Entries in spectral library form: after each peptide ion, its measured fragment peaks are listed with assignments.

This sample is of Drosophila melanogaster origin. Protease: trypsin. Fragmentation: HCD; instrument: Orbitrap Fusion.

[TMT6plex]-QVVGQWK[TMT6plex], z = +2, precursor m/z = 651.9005
110.0711:5.4
136.0753:3.8
156.1127:3.8
158.0920:6.0 internal GQ-CO
171.0760:3.8
173.1491:7.7
175.1188:17.5
176.1591:7.2
186.0867:3.9 internal GQ
186.1525:8.3
188.1592:8.4
227.9558:7.3
227.9660:4.0
230.1697:100.0 cleaved tag
247.1960:6.7
271.1757:5.5
330.2334:26.4 a(1)
346.2283:4.1
358.2282:69.5 b(1)
374.2225:5.8 y(4) 2+
376.2751:27.0 y(1)
400.7733:4.3
414.7689:3.6
429.3007:16.5 a(2)
444.2925:21.6
457.2970:44.3 b(2)
513.8198:4.6
514.3212:7.6
527.8185:11.8
528.3196:13.2
528.3698:5.7 a(3)
556.3649:26.7 b(3)
562.3544:30.4 y(2)
584.3615:4.8
613.3870:13.7 b(4)
630.4125:8.8
643.3860:8.4 precursor-NH3 2+
673.3838:3.8 y(3)-NH3
688.3752:4.3
690.4119:8.4 y(3)
692.3839:3.3
713.4498:8.9 a(5)
728.3864:6.2
741.4451:22.6 b(5)
747.4352:38.4 y(4)
755.4222:3.8
785.4122:8.2
790.4581:3.8
846.5024:32.6 y(5)
870.4415:4.5
897.5009:3.9
897.9996:5.2
898.4977:6.4
899.5174:6.7
927.5242:6.2 b(6)
945.5754:13.1 y(6)
1055.6271:3.4
1073.6276:7.5
1124.5912:5.4
1125.5945:8.9
1127.6427:3.8
1130.6493:3.8
1144.6669:26.0
1147.6770:22.1
Confidence: 99%

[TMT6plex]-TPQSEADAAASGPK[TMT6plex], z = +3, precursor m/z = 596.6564
110.0713:19.4
115.0867:7.9 internal AA-CO
136.0755:31.0
141.0658:7.9 internal AS-H2O
143.0814:15.3 internal AA
159.0763:9.2 internal AS
175.1188:23.0
187.0711:19.0 internal AD
199.0710:13.6 internal SE-H2O
200.6413:9.4
217.0815:30.0 internal SE
225.0866:6.7
227.9628:10.5
230.1697:53.4 cleaved tag
237.1676:35.8 y(2) 2+
248.1802:23.2
253.0818:6.7
258.1081:11.9 internal ADA
270.1082:5.7
278.6680:14.4
298.1024:8.4 internal EAD-H2O
303.2225:7.5 a(1)
312.1779:6.0
313.1783:30.4
316.1134:5.7 internal EAD
322.1838:17.2
331.2170:35.9 b(1)
369.1876:6.5
376.2752:44.3 y(1)
377.6995:48.2
385.1354:5.9
386.7050:22.9
403.1448:17.1 internal SEAD
413.2182:6.1
422.2238:17.2
445.2970:7.1
470.7317:11.1
473.3279:88.4 y(2)
479.7372:8.9
528.3342:7.7 a(3)
530.3494:63.1 y(3)
556.3284:100.0 b(3)
559.2926:12.9
564.7878:12.2 y(10)-NH3 2+
581.3497:6.2
599.3709:7.1 y(4)-H2O
606.3432:6.8
615.3665:7.8 a(4)
617.3811:76.3 y(4)
625.3496:35.5 b(4)-H2O
628.2570:7.7 internal PQSEAD
643.3608:41.6 b(4)
664.3578:6.6
670.4099:7.2 y(5)-H2O
678.4046:5.8
688.4177:39.0 y(5)
735.4259:6.9
755.3768:6.4 b(5)-NH3
759.4547:12.8 y(6)
772.4020:41.2 b(5)
837.3864:9.4
843.4412:13.9 b(6)
958.4666:62.2 b(7)
1029.5057:17.4 b(8)
Confidence: 99%

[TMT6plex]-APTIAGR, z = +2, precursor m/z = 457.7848
110.0712:11.0
112.0868:18.2 imm(R-NH3)
113.0709:6.4
115.0865:10.7
116.0163:8.1
116.0705:12.9
136.0754:4.9
143.1176:16.7
158.0921:37.6 y(1)-NH3
166.1136:6.0
169.1333:5.9
171.1127:7.8 internal PT-CO
172.1078:10.4
173.1493:5.5
175.1187:59.6 y(1)
181.0967:12.2 internal PT-H2O
183.1125:8.2
188.1594:8.9
197.1281:5.7
199.1074:26.0 internal PT
215.1135:20.3 y(2)-NH3
227.1021:7.3
227.9640:5.4
230.1696:100.0 cleaved tag
232.1404:6.9 y(2)
273.2114:38.7 a(1)
286.1503:16.9 y(3)-NH3
294.1809:13.1 internal PTI-H2O
301.2065:54.2 b(1)
303.1772:10.0 y(3)
304.1292:5.9
312.1911:11.3 internal PTI
376.2752:31.8
383.2276:7.0 internal PTIA
389.2175:16.8
398.2595:5.1 b(2)
416.2596:6.4 y(4)
417.2128:7.3
433.2973:12.2
434.2397:6.7
435.7705:5.8
441.3015:6.0
469.2965:28.4
471.3118:8.3 a(3)
481.2971:6.9 b(3)-H2O
487.3068:11.8
499.3073:54.1 b(3)
504.3333:5.7
517.3082:8.0 y(5)
548.3604:10.0
560.3597:13.7
570.3366:6.4
577.2429:7.5
584.3959:18.5 a(4)
597.3349:12.8 y(6)-NH3
612.3915:29.1 b(4)
614.3611:61.3 y(6)
683.4272:14.7 b(5)
685.3978:15.1
739.4099:7.6
742.4220:5.4
756.4347:49.0
759.4451:22.5
760.4420:32.8
Confidence: 99%

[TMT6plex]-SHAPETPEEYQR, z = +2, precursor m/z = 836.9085
110.0711:17.9 imm(H)
136.0754:11.4 imm(Y)
156.1227:5.0
158.0920:5.1 y(1)-NH3
159.1326:4.6
173.1492:9.1
175.1185:31.8 y(1)
176.1593:8.0
181.1079:9.6 internal HA-CO
188.1591:6.0
199.1072:6.2 internal TP
209.1027:14.0 internal HA
227.1020:17.3 internal PE
230.1694:56.2 cleaved tag
269.1234:4.4
286.1503:8.0 y(2)-NH3
289.2063:16.8 a(1)
292.1283:6.0 internal YQ
299.1906:6.1
303.1768:5.9 y(2)
317.2014:43.7 b(1)
328.1495:9.5 internal PET
356.1442:16.1 internal PEE
418.2191:4.3
426.2652:28.9 a(2)
436.2497:11.5 b(2)-H2O
454.2600:69.6 b(2)
466.2400:21.1 y(3)
497.3022:21.6 a(3)
507.2870:4.4 b(3)-H2O
519.2074:5.3 internal PEEY
525.2972:52.6 b(3)
540.2728:4.6
595.2820:14.4 y(4)
751.3920:11.3 b(5)
804.3503:5.9 y(6)-NH3
805.3547:6.6
815.3961:5.2
821.3771:14.4 y(6)
822.3795:15.8
828.4055:4.6
834.4288:4.6 b(6)-H2O
852.4401:8.7 b(6)
853.4426:9.8
878.3985:5.6
879.4017:7.5
922.4238:13.5 y(7)
923.4274:19.1
1052.4673:4.9
1105.4949:8.4
1131.5015:5.9 y(9)-NH3
1132.4962:7.8 y(9)-NH3 M+1
1148.5188:42.6 y(9)
1149.5216:100.0
1208.5782:5.6
1219.5564:10.9 y(10)
1220.5591:35.9
1357.6163:18.4
1444.6481:17.3
1471.6635:4.2
1498.6656:6.5
1501.6727:7.3
1515.6853:30.9
1518.6956:25.5
Confidence: 99%